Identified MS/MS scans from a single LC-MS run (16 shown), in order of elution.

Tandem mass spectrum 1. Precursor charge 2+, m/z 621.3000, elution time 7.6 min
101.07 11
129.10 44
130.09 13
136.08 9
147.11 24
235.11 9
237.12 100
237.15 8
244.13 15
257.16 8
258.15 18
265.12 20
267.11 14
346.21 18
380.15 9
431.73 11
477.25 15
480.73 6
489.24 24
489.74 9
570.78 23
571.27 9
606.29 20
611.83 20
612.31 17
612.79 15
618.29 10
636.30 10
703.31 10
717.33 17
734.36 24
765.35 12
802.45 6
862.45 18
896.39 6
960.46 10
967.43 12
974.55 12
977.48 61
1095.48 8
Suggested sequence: TYDKQEMAQK, probability 0.99
Matched peaks: 101.07 is immonium Q; 129.10 is y1-18; 130.09 is y1-17; 136.08 is immonium Y; 147.11 is y1; 237.12 is a2; 244.13 is internal-DK; 257.16 is y2-18; 258.15 is y2-17; 265.12 is b2; 346.21 is y3; 380.15 is b3; 431.73 is y7^2; 477.25 is y4; 480.73 is y8-17^2; 489.24 is y8^2; 570.78 is y9^2; 606.29 is y5; 612.79 is p-17^2; 618.29 is b5-18; 636.30 is b5; 717.33 is y6-17; 734.36 is y6; 765.35 is b6; 862.45 is y7; 896.39 is b7; 960.46 is y8-17; 967.43 is b8; 977.48 is y8; 1095.48 is b9

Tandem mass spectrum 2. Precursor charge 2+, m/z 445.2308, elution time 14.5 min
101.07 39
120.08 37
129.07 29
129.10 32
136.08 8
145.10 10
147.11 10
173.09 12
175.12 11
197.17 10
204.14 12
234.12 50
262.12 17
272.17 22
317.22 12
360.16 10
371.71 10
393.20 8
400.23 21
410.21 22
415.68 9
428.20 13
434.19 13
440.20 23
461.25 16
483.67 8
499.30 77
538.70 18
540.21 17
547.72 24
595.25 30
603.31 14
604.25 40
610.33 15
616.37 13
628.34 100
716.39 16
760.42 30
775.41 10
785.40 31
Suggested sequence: NFEVQPR, probability 0.99
Matched peaks: 101.07 is immonium Q; 120.08 is immonium F; 175.12 is y1; 234.12 is a2; 262.12 is b2; 272.17 is y2; 400.23 is y3; 499.30 is y4; 610.33 is y5-18; 628.34 is y5; 775.41 is y6

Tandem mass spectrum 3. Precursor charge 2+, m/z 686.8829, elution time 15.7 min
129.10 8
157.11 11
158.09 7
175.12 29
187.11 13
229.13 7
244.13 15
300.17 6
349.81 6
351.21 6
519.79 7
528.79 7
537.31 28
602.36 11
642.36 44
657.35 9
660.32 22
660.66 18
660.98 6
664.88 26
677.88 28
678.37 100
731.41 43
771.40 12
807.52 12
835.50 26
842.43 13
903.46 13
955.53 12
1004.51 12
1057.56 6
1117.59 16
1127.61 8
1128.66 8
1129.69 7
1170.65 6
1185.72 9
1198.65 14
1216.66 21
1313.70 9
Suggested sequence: RVITGDEALTAAR, probability 0.99
Matched peaks: 157.11 is y1-18; 158.09 is y1-17; 175.12 is y1; 229.13 is y2-17; 244.13 is internal-TAA; 300.17 is y3-17; 519.79 is b10-18^2; 528.79 is b10^2; 602.36 is y6; 642.36 is b6; 677.88 is p-18^2; 678.37 is p-17^2; 731.41 is y7; 771.40 is b7; 842.43 is b8; 903.46 is y9; 955.53 is b9; 1004.51 is y10; 1117.59 is y11; 1127.61 is b11; 1198.65 is b12; 1216.66 is y12

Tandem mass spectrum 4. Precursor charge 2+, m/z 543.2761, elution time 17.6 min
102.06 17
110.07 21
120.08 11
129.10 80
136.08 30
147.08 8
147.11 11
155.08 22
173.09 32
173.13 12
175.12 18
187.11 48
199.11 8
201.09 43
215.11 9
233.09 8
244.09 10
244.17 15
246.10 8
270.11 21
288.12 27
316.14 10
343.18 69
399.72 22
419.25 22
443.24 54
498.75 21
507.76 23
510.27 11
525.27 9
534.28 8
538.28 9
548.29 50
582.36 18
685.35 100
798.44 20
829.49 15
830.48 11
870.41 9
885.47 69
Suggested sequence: AESLHELMR, probability 0.99
Matched peaks: 102.06 is immonium E; 110.07 is immonium H; 173.09 is a2; 175.12 is y1; 201.09 is b2; 270.11 is b3-18; 288.12 is b3; 343.18 is y5^2; 399.72 is y6^2; 419.25 is y3; 443.24 is y7^2; 498.75 is y8-18^2; 507.76 is y8^2; 534.28 is p-18^2; 548.29 is y4; 685.35 is y5; 798.44 is y6; 885.47 is y7

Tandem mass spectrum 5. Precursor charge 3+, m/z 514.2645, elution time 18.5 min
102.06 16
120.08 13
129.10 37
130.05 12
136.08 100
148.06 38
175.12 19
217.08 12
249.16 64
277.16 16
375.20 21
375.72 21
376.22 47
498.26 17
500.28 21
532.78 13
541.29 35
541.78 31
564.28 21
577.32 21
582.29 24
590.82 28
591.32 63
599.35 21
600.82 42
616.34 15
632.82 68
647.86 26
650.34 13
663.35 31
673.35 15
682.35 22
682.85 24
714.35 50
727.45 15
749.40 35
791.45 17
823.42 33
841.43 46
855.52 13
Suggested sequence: IYTDEQKVLEM(ox)R, probability 0.99
Matched peaks: 102.06 is immonium E; 136.08 is immonium Y; 175.12 is y1; 249.16 is a2; 277.16 is b2; 500.28 is y4-64; 564.28 is y4; 582.29 is y9^2; 599.35 is y5-64; 600.82 is y10-64^2; 632.82 is y10^2; 663.35 is y5; 682.35 is y11-64^2; 682.85 is y11-64^2 isotope; 714.35 is y11^2; 727.45 is y6-64; 791.45 is y6

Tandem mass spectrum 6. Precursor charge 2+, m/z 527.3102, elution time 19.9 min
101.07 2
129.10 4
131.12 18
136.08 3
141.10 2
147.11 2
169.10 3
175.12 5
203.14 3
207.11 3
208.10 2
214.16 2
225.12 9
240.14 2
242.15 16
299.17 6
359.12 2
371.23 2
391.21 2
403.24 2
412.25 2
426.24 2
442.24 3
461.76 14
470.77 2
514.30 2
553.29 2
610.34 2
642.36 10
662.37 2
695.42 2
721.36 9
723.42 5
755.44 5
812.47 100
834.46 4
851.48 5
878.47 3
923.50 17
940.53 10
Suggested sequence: IQGIDRPAIA, probability 0.99
Matched peaks: 101.07 is immonium Q; 141.10 is internal-PA-28; 169.10 is internal-PA; 203.14 is y2; 214.16 is a2; 225.12 is b2-17; 242.15 is b2; 299.17 is b3; 371.23 is y4; 426.24 is b8^2; 442.24 is internal-GIDR; 461.76 is y9-18^2; 470.77 is y9^2; 642.36 is y6; 755.44 is y7; 812.47 is y8; 834.46 is b8-17; 851.48 is b8; 923.50 is y9-17; 940.53 is y9

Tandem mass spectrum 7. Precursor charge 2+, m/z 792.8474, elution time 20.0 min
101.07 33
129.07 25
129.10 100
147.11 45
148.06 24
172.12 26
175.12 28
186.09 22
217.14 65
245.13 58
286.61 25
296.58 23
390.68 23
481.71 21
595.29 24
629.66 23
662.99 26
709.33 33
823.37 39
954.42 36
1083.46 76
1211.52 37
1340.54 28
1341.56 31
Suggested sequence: MLEQEMNNRYGAE, probability 0.99
Matched peaks: 101.07 is immonium Q; 129.07 is internal-GA; 148.06 is y1; 217.14 is a2; 245.13 is b2; 595.29 is y5; 709.33 is y6; 823.37 is y7; 954.42 is y8; 1083.46 is y9; 1211.52 is y10

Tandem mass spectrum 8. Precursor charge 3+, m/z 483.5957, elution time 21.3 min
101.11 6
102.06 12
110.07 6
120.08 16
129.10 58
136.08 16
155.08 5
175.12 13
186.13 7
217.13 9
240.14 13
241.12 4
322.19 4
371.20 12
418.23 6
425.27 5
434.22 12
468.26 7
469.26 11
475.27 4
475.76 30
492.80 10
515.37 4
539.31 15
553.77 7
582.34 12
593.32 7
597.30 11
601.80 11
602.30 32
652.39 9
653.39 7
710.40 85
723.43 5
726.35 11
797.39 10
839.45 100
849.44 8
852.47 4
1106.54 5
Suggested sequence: RVDPEEALNHLR, probability 0.99
Matched peaks: 102.06 is immonium E; 110.07 is immonium H; 120.08 is b2-17^2; 175.12 is y1; 371.20 is b3; 418.23 is y7-17^2; 425.27 is y3; 468.26 is b4; 539.31 is y4; 597.30 is b5; 652.39 is y5; 723.43 is y6; 726.35 is b6; 797.39 is b7; 852.47 is y7

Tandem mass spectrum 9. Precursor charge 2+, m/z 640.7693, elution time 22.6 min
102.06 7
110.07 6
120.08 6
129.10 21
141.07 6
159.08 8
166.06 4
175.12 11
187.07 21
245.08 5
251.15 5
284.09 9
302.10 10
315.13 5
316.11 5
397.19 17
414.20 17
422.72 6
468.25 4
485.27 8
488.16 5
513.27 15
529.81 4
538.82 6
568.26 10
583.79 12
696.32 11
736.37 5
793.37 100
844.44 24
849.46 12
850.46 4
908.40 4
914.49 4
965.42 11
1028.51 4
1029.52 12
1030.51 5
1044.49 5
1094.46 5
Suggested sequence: ADEGDPGAFMDR, probability 0.99
Matched peaks: 102.06 is immonium E; 120.08 is immonium F; 159.08 is a2; 175.12 is y1; 187.07 is b2; 245.08 is internal-DE; 284.09 is internal-DEG-18; 302.10 is internal-DEG; 316.11 is b3; 397.19 is y7^2; 488.16 is b5; 568.26 is y4; 696.32 is y6; 793.37 is y7; 908.40 is y8; 965.42 is y9; 1094.46 is y10

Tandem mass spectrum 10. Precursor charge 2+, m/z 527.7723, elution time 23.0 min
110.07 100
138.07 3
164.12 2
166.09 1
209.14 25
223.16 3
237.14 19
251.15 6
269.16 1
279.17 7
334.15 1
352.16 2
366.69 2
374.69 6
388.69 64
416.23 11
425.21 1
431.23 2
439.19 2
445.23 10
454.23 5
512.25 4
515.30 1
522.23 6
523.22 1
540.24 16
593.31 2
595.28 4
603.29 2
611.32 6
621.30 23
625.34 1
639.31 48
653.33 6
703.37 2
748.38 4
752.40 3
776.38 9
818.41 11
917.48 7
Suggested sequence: HVDSTVHLF, probability 0.99
Matched peaks: 110.07 is immonium H; 166.09 is y1; 209.14 is a2; 223.16 is internal-HL-28; 237.14 is b2; 251.15 is internal-HL; 279.17 is y2; 334.15 is b3-18; 352.16 is b3; 388.69 is b7^2; 416.23 is y3; 425.21 is internal-STVH; 439.19 is b4; 445.23 is b8^2; 512.25 is a5; 515.30 is y4; 522.23 is b5-18; 540.24 is b5; 611.32 is a6; 621.30 is b6-18; 639.31 is b6; 703.37 is y6; 748.38 is a7; 776.38 is b7; 818.41 is y7; 917.48 is y8

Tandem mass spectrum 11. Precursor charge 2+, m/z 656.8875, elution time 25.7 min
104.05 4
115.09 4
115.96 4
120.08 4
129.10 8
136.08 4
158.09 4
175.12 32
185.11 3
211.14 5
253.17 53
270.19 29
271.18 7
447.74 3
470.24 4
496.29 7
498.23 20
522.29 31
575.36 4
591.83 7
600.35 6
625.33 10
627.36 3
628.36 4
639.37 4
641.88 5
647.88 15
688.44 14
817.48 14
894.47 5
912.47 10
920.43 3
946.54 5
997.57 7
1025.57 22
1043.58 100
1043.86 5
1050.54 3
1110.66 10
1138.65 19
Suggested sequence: LRPEEISSIIR, probability 0.99
Matched peaks: 158.09 is y1-17; 175.12 is y1; 253.17 is b2-17; 270.19 is b2; 271.18 is y2-17; 447.74 is b8-18^2; 496.29 is b4; 522.29 is y9^2; 575.36 is y5; 591.83 is y10-17^2; 600.35 is y10^2; 625.33 is b5; 647.88 is p-18^2; 688.44 is y6; 817.48 is y7; 894.47 is b8-18; 997.57 is a9; 1025.57 is b9; 1043.58 is y9; 1110.66 is a10; 1138.65 is b10

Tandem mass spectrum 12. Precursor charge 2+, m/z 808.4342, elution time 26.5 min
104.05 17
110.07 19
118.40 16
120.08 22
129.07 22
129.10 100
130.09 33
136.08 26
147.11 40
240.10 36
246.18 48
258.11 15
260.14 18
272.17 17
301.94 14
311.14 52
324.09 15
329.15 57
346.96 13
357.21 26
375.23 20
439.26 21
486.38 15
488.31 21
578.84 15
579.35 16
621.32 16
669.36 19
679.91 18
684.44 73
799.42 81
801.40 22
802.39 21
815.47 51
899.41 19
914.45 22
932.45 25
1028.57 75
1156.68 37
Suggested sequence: EQAMKNVMPVLEVK, probability 0.99
Matched peaks: 104.05 is immonium M; 129.10 is y1-18; 130.09 is y1-17; 147.11 is y1; 240.10 is b2-18; 246.18 is y2; 258.11 is b2; 260.14 is internal-MK; 311.14 is b3-18; 329.15 is b3; 357.21 is y3-18; 375.23 is y3; 439.26 is internal-PVLE; 488.31 is y4; 578.84 is y10^2; 579.35 is y10^2 isotope; 621.32 is b11^2; 684.44 is y6; 799.42 is p-18^2; 801.40 is b7; 815.47 is y7; 932.45 is b8; 1028.57 is y9; 1156.68 is y10

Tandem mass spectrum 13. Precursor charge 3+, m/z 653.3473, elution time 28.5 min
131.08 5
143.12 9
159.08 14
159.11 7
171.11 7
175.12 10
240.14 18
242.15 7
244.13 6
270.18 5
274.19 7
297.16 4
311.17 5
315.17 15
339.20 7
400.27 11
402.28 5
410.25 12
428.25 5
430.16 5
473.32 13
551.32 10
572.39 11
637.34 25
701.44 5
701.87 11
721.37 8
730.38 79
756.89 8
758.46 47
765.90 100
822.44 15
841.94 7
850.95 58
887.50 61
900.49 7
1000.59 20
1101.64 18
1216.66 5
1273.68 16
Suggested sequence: ASVGLAGEGDTIEGEVAKVR, probability 0.99
Matched peaks: 131.08 is a2; 143.12 is internal-GL-28; 159.08 is b2; 171.11 is internal-GL; 175.12 is y1; 240.14 is b3-18; 242.15 is internal-GLA; 244.13 is internal-SVG; 270.18 is internal-VGL; 274.19 is y2; 297.16 is b4-18; 315.17 is b4; 402.28 is y3; 410.25 is b5-18; 428.25 is b5; 473.32 is y4; 551.32 is y10^2; 572.39 is y5; 637.34 is y12^2; 701.44 is y6; 701.87 is y13^2; 721.37 is y14-18^2; 730.38 is y14^2; 756.89 is y15-18^2; 758.46 is y7; 765.90 is y15^2; 822.44 is y16^2; 841.94 is y17-18^2; 850.95 is y17^2; 887.50 is y8; 900.49 is y18^2; 1000.59 is y9; 1101.64 is y10; 1216.66 is y11; 1273.68 is y12

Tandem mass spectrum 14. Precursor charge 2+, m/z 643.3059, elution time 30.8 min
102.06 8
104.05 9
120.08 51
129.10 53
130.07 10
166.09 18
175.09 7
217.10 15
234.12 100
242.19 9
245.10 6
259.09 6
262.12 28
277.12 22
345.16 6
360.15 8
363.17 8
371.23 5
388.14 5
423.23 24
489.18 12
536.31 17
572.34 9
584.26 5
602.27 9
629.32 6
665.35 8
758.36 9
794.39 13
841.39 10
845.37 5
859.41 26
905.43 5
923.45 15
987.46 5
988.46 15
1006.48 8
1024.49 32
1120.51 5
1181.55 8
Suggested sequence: NFTEEELKEF, probability 0.99
Matched peaks: 102.06 is immonium E; 120.08 is immonium F; 166.09 is y1; 234.12 is a2; 242.19 is internal-LK; 245.10 is b2-17; 259.09 is internal-EE; 262.12 is b2; 277.12 is y2-18; 345.16 is b3-18; 363.17 is b3; 371.23 is internal-ELK; 388.14 is internal-EEE; 423.23 is y3; 489.18 is internal-TEEE; 536.31 is y4; 665.35 is y5; 794.39 is y6; 845.37 is b7-18; 905.43 is y7-18; 923.45 is y7; 1006.48 is y8-18; 1024.49 is y8; 1120.51 is b9

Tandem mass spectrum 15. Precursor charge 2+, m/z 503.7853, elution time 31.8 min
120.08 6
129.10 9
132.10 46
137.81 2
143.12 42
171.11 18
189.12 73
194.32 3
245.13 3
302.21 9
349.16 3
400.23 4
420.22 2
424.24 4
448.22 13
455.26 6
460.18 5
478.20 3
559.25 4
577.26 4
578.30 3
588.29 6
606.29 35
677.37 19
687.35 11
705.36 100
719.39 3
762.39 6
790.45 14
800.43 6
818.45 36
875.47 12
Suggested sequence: KEGGSFVIGL, probability 0.85 or anything else, probability 0.15
Matched peaks: 120.08 is immonium F; 132.10 is y1; 171.11 is y2-18; 189.12 is y2; 302.21 is y3; 578.30 is a6; 588.29 is b6-18; 606.29 is b6; 677.37 is a7; 687.35 is b7-18; 705.36 is b7; 790.45 is a8; 800.43 is b8-18; 818.45 is b8; 875.47 is b9

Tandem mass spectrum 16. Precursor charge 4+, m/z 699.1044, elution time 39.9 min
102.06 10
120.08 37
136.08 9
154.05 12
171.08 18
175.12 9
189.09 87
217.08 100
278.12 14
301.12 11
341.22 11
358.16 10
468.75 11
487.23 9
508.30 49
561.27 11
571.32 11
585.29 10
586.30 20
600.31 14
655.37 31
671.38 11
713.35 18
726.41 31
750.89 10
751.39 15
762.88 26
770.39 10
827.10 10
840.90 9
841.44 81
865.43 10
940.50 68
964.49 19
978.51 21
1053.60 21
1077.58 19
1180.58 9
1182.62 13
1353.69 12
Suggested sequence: SEVGDTGHINGIIFGNELVDAFPVHR, probability 0.90
Matched peaks: 102.06 is immonium E; 120.08 is immonium F; 175.12 is y1; 189.09 is a2; 217.08 is b2; 301.12 is internal-GNE; 508.30 is y4; 655.37 is y5; 726.41 is y6; 750.89 is y13^2; 751.39 is y13^2 isotope; 841.44 is y7; 940.50 is y8; 1053.60 is y9; 1180.58 is b12; 1182.62 is y10; 1353.69 is y12

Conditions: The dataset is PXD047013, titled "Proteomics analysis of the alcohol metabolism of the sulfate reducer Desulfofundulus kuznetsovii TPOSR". The sample under study is from Desulfofundulus sp. TPOSR. Sample conditions: strain: TPOSR (DSM 110707); genome: GCF_011393055.1; material: cells; treatment: methanol (20 mM) as electron donor; time: mid-exponential phase. Protein digestion was performed with trypsin. The spectra come from Orbitrap Exploris 480, and fragmentation was by HCD.